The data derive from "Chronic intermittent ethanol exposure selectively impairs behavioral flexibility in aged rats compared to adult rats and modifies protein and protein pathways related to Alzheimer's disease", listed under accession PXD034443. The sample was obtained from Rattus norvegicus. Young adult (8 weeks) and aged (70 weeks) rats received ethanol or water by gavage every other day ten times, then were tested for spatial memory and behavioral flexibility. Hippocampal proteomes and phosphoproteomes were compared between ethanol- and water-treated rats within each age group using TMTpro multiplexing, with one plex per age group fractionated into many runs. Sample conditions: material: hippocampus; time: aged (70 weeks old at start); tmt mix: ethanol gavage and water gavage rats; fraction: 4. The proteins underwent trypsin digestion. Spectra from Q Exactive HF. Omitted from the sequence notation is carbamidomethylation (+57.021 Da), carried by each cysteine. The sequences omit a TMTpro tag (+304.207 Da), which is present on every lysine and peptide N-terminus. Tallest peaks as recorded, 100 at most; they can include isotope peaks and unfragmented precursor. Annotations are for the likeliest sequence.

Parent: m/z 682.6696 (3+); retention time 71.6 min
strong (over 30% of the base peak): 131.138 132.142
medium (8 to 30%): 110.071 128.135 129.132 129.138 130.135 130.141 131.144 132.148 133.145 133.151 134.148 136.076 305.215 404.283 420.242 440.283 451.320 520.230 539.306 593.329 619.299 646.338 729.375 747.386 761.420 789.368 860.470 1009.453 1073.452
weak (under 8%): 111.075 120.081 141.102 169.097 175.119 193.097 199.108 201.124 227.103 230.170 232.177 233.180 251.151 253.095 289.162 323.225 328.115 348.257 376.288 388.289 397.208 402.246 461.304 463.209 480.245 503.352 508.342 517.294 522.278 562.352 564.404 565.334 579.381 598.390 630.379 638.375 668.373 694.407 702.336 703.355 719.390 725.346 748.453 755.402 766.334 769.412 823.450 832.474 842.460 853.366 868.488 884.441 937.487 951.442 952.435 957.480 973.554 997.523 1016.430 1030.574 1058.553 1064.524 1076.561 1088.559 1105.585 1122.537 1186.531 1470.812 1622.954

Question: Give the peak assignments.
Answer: 131.138 reporter ion; 132.142 reporter ion; 729.375 b4-H2O; 747.386 b4; 130.135 reporter ion; 130.141 reporter ion; 128.135 reporter ion; 133.145 reporter ion; 129.132 reporter ion; 1009.453 y9-CH4SO; 129.138 reporter ion; 134.148 reporter ion; 131.144 reporter ion; 132.148 reporter ion; 133.151 reporter ion; 420.242 b1; 860.470 b5; 646.338 b3; 136.076 Y immonium; 789.368 y7-CH4SO; 305.215 cleaved tag; 520.230 y4; 1073.452 y9; 619.299 y5; 952.435 y8-CH4SO; 853.366 y7; 175.119 y1; 1122.537 y10-CH4SO; 1030.574 b7; 973.554 b6; 842.460 b5-H2O; 702.336 y6-CH4SO; 1016.430 y8; 766.334 y6; 832.474 a5; 517.294 b2; 719.390 a4; 1186.531 y10; 463.209 y3

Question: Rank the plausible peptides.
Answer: DPETLLGYSM(ox)VGCQR
Match probability: 0.99
Runners-up: none in contention